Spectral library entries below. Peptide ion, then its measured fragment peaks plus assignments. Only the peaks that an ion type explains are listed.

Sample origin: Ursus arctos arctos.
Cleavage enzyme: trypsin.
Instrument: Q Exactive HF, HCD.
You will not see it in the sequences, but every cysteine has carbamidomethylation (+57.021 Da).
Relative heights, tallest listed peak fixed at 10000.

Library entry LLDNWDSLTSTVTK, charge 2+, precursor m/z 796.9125
1366.652; 5719 (y12+) / 1251.622; 2103 (y11+) / 1137.582; 3532 (y10+) / 951.499; 10000 (y9+) / 836.474; 5296 (y8+)
788.404; 1798 (precursor-NH3++) / 749.440; 1715 (y7+) / 636.356; 5003 (y6+) / 535.309; 3145 (y5+) / 456.250; 699 (b4+)
448.277; 1384 (y4+) / 416.157; 1054 (int(DNW)) / 347.229; 846 (y3+) / 343.162; 784 (int(LDN)) / 342.204; 1582 (b3+)
248.160; 4190 (y2+) / 230.150; 797 (y2-H2O+) / 230.077; 1288 (int(DN)) / 227.175; 3409 (b2+) / 201.124; 891 (int(SL))
199.180; 9731 (a2+) / 159.091; 3458 (imm(W)) / 147.113; 1932 (y1+) / 130.086; 1144 (y1-NH3+) / 129.103; 2673 (y1-H2O+)
Assignment confidence: very strong